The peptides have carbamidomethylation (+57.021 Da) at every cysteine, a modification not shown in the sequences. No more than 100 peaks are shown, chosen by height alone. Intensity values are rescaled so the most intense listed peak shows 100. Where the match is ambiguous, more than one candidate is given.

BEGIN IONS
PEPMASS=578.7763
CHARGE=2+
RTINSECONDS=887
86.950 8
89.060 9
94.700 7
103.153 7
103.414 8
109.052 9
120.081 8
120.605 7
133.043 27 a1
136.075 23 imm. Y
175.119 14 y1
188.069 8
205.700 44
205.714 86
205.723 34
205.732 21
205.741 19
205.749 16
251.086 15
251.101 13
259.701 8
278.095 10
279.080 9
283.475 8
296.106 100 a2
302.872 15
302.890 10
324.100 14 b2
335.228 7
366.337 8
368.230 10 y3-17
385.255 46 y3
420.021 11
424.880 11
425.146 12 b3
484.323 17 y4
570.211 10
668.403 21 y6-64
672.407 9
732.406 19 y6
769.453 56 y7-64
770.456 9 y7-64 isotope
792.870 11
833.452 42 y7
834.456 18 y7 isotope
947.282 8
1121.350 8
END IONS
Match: CYTTM(+15.99)VPLR, probability 99%
Precursor error: -3.1 ppm

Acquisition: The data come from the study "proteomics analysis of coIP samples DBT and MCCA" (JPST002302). The material is from Mus musculus. Recorded for this sample: treatment: IgG control pull-down. The digest was prepared with trypsin. Instrument: Q Exactive, HCD.